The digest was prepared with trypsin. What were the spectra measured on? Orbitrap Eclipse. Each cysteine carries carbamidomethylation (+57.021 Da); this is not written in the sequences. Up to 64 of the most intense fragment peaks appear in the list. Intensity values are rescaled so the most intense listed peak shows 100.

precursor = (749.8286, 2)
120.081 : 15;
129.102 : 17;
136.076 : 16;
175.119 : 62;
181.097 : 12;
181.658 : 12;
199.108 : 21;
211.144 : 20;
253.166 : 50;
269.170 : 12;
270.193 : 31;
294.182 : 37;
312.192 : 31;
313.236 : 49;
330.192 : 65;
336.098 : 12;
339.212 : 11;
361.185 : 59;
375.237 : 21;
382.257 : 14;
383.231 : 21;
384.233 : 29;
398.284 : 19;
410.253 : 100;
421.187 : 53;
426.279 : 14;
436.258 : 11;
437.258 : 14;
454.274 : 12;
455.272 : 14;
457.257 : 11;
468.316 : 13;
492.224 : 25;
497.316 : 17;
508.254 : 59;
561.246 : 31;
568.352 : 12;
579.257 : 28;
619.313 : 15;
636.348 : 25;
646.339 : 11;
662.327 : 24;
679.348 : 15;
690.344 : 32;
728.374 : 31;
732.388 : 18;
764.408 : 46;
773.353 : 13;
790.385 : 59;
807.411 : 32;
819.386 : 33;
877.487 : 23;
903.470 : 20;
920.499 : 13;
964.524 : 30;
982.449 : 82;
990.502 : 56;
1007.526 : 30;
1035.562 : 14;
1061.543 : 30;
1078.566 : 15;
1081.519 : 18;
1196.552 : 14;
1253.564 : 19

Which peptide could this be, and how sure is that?
1) GGMGDVYEAEDTVR | near certain, 99%

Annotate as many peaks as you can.
136.08	immonium Y
175.12	y1
375.24	y3
619.31	y5
690.34	y6
819.39	y7
982.45	y8
1081.52	y9
1196.55	y10
1253.56	y11

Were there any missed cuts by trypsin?
The peptide contains none.

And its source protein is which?
Serine/threonine-protein kinase PknE (pknE, P9WI77), residues 25 to 38.